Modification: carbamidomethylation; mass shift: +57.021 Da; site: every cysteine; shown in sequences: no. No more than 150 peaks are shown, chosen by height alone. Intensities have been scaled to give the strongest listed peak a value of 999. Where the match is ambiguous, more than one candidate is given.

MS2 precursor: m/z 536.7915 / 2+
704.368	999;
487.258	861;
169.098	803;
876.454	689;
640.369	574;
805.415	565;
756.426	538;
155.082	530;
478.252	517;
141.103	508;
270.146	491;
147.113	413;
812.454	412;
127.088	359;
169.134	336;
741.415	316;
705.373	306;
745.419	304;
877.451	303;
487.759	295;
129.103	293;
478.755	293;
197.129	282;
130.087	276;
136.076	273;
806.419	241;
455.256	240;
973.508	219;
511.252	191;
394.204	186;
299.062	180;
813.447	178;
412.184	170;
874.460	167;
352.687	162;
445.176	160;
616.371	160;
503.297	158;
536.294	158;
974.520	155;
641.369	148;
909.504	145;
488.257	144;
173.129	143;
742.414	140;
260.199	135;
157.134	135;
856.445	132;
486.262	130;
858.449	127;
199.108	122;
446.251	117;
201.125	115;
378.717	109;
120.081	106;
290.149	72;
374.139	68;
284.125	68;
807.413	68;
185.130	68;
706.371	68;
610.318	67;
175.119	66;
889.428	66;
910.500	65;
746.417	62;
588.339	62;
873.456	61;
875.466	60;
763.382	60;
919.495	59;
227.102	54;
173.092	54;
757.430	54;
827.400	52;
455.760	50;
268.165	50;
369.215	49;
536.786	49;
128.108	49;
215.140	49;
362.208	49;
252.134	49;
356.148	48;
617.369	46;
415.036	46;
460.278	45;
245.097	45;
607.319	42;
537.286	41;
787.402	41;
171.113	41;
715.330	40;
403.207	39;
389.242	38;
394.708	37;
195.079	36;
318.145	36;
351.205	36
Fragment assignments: y1 +K 147.11; y2 +L 260.20; y4 +EA 460.28; y5 +M[Oxidation] 607.32; y6 +P 704.37; y6^2+ 352.69; y7 +T 805.42; y7^2+ 403.21; y8 +A 876.45; y9 +P 973.51; y9^2+ 487.26; b2 +VP 197.13; b3 +A 268.17; b4 +T 369.22; y1-H2O 129.10; y1-NH3 130.09; y6-CH4SO 640.37; y7-CH4SO 741.42; y7-H2O 787.40; y7-H2O^2+ 394.20; y8-CH4SO 812.45; y8-H2O 858.45; y9-CH4SO 909.50; y9-CH4SO^2+ 455.26; y9-H2O^2+ 478.25; b4-H2O 351.21; a2 169.13; int(PAT-H2O) 252.13; int(PAT) 270.15; int(PM[Oxidation]E) 374.14; int(PM[Oxidation]EA) 445.18; y7-H2O^2+ 13C 394.71; y9-CH4SO^2+ 13C 455.76; y9-H2O^2+ 13C 478.76; y9^2+ 13C 487.76; y9^2+ 13C2 488.26; y6-CH4SO 13C 641.37; y6 13C 705.37; y6 13C2 706.37; y7-CH4SO 13C 742.41; y7 13C 806.42; y8 13C 877.45; y9-CH4SO 13C 910.50; y9 13C 974.52
Ranking:
  VPATPM[Oxidation]EALK (confidence 0.99)
Matched intensity: 60% | Cleavages seen: 8 of 9 | Residues the ladder does not order: E7-A8

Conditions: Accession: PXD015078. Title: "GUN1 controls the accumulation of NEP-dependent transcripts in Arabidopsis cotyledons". The sample under study is from Arabidopsis thaliana. The sample: strain: Col-0; genotype: wild type; material: seedlings (cotyledons); treatment: none (no lincomycin); time: 6 days after sowing; extract: soluble protein fraction. The protein sample was treated with trypsin for digestion. Measurements were performed with Q Exactive as the instrument.